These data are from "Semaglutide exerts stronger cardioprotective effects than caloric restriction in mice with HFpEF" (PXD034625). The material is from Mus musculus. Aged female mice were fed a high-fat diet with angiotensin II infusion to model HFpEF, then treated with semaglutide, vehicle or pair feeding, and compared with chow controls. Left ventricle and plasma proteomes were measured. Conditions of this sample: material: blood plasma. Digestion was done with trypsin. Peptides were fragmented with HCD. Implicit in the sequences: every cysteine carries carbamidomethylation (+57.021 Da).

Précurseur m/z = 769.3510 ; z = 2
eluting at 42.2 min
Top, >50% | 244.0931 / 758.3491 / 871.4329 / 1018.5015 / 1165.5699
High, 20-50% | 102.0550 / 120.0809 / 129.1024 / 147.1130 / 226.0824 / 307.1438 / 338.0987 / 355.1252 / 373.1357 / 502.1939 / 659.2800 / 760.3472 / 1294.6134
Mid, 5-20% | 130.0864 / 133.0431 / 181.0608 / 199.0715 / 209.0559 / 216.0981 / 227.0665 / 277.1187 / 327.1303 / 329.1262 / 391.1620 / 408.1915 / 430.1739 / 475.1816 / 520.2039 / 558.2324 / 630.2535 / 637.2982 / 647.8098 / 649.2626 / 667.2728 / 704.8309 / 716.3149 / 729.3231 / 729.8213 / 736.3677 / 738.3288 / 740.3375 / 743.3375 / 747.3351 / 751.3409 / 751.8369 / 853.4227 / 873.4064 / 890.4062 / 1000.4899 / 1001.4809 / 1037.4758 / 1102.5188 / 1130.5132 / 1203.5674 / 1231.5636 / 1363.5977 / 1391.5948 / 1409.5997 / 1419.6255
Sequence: no reliable match